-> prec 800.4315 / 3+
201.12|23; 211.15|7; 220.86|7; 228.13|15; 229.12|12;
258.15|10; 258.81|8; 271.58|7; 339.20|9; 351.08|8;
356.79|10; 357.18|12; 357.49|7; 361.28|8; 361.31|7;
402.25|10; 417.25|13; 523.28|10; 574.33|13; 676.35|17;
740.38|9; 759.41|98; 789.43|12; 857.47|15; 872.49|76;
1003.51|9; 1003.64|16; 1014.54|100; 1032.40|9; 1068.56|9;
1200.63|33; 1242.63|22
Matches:
- DISQLTDLLSINDVIGQATLNR - 90%
Formula: C102H175N29O37; Matched intensity: 46%; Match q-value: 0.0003; Taxon: Saccharomyces cerevisiae; Stretches of unproven order: D1-I2, S3-I11, N12-V14, G16-Q17, A18-T19, L20-R22
Annotation:
201.12|23 [a2]; 211.15|7 [unknown]; 220.86|7 [unknown]; 228.13|15 [internal-IN]; 229.12|12 [b2];
258.15|10 [unknown]; 258.81|8 [unknown]; 271.58|7 [unknown]; 339.20|9 [unknown]; 351.08|8 [unknown];
356.79|10 [unknown]; 357.18|12 [unknown]; 357.49|7 [unknown]; 361.28|8 [unknown]; 361.31|7 [unknown];
402.25|10 [y3]; 417.25|13 [unknown]; 523.28|10 [unknown]; 574.33|13 [y5]; 676.35|17 [unknown];
740.38|9 [unknown]; 759.41|98 [y7]; 789.43|12 [unknown]; 857.47|15 [unknown]; 872.49|76 [y8];
1003.51|9 [unknown]; 1003.64|16 [unknown]; 1014.54|100 [unknown]; 1032.40|9 [unknown]; 1068.56|9 [b10-H2O];
1200.63|33 [y11]; 1242.63|22 [unknown]

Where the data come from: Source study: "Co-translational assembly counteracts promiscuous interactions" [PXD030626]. The specimen is from Saccharomyces cerevisiae. Recorded for this sample: material: affinity pull-down eluate. The digest was prepared with trypsin. These spectra were measured on Orbitrap Fusion Lumos. Charge deconvolution was applied to those fragments whose charge was readable.